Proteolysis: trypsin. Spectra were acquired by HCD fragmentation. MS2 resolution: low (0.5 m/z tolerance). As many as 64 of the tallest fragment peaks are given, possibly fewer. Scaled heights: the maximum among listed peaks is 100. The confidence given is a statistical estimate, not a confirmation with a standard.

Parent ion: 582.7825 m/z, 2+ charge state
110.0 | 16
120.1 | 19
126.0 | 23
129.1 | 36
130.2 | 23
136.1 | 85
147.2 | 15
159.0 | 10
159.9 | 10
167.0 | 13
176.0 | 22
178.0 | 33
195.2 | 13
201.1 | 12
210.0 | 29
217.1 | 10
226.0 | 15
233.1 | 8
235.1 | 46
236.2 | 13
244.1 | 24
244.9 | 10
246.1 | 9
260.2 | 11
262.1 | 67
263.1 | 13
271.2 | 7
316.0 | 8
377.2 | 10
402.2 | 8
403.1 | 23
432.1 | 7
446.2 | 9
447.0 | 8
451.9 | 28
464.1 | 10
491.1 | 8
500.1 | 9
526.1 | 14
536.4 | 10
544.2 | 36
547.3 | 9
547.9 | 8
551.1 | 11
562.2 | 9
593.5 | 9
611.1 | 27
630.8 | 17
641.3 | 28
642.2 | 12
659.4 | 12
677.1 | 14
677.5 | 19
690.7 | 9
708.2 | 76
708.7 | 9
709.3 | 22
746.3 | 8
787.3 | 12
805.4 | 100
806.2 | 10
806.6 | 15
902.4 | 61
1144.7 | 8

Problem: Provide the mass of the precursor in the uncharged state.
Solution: It is 1163.550 Da, since (m/z − 1.00728) × 2 gives that value.

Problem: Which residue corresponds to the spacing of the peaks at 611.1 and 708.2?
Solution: A difference of 97.1 is observed; it matches proline (P), residue mass 97.1.

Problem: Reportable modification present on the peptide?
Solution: Modifications to report: none.

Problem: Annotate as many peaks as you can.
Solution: 120.1 imm F, 129.1 y_1-H2O, 147.2 y_1, 235.1 a_2, 244.1 y_2-H2O, 262.1 y_2, 263.1 b_2, 377.2 y_3, 403.1 y_7++, 446.2 y_4-H2O, 451.9 y_8++, 464.1 y_4, 611.1 y_5, 708.2 y_6, 787.3 y_7-H2O, 805.4 y_7, 806.2 y_7 M+1, 902.4 y_8

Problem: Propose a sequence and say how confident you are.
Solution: YVPPPFSDDK
Conf.: 0.99
Could also be: n/a

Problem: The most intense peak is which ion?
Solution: The signal at m/z 805.4 corresponds to y_7, namely the last 7 residues (PPFSDDK), charge 1+.

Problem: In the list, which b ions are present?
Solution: b2.

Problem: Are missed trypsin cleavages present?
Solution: There are none.